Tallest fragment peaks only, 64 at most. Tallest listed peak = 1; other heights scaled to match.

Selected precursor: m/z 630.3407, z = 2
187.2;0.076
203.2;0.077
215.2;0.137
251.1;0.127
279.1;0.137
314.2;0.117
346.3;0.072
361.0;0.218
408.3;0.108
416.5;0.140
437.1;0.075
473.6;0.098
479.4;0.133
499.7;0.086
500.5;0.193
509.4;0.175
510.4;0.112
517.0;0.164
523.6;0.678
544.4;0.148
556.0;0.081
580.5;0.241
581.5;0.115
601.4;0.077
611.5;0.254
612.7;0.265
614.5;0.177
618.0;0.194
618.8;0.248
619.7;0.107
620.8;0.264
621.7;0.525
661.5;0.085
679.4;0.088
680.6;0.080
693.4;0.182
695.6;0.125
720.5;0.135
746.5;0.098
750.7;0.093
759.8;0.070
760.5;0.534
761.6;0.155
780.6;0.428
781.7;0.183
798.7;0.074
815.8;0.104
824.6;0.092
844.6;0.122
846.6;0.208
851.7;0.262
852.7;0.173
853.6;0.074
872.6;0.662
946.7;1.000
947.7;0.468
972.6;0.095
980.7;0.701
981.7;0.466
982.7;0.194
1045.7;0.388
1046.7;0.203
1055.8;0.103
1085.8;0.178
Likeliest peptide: TLVWESQQLR (very strong)
Mods: none; Elemental formula: C56H90N16O17; Theoretical neutral mass: 1258.6670 Da; Mass error: -0.1 ppm; Bonds covered: 7 of 9; Measured neutral mass: 1258.667 Da; Order not fixed by the main ion series: T1-L2, E5-S6
Matched peaks:
187.2;0.076 a2
203.2;0.077 ?
215.2;0.137 b2
251.1;0.127 ?
279.1;0.137 ?
314.2;0.117 b3
346.3;0.072 ?
361.0;0.218 ?
408.3;0.108 ?
416.5;0.140 y3
437.1;0.075 ?
473.6;0.098 ?
479.4;0.133 ?
499.7;0.086 ?
500.5;0.193 b4
509.4;0.175 ?
510.4;0.112 ?
517.0;0.164 ?
523.6;0.678 y8^2
544.4;0.148 y4
556.0;0.081 ?
580.5;0.241 ?
581.5;0.115 ?
601.4;0.077 a5
611.5;0.254 b5-H2O
612.7;0.265 ?
614.5;0.177 y5-NH3
618.0;0.194 ?
618.8;0.248 ?
619.7;0.107 ?
620.8;0.264 ?
621.7;0.525 p-H2O^2
661.5;0.085 ?
679.4;0.088 ?
680.6;0.080 ?
693.4;0.182 ?
695.6;0.125 ?
720.5;0.135 ?
746.5;0.098 ?
750.7;0.093 ?
759.8;0.070 ?
760.5;0.534 y6
761.6;0.155 y6+i
780.6;0.428 ?
781.7;0.183 ?
798.7;0.074 ?
815.8;0.104 ?
824.6;0.092 ?
844.6;0.122 b7
846.6;0.208 ?
851.7;0.262 ?
852.7;0.173 ?
853.6;0.074 ?
872.6;0.662 ?
946.7;1.000 y7
947.7;0.468 y7+i
972.6;0.095 b8
980.7;0.701 ?
981.7;0.466 ?
982.7;0.194 ?
1045.7;0.388 y8
1046.7;0.203 y8+i
1055.8;0.103 ?
1085.8;0.178 b9

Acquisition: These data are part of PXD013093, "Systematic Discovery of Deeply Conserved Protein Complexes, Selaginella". Derived from Selaginella moellendorffii. The sample: run type: fraction series; material: green tissue; extract: native protein extract, size exclusion chromatography; fraction: SEC fraction 05. Enzyme: trypsin. Note that the instrument was Orbitrap Fusion Lumos. Low-resolution MS/MS; allow 0.5 m/z on fragment masses.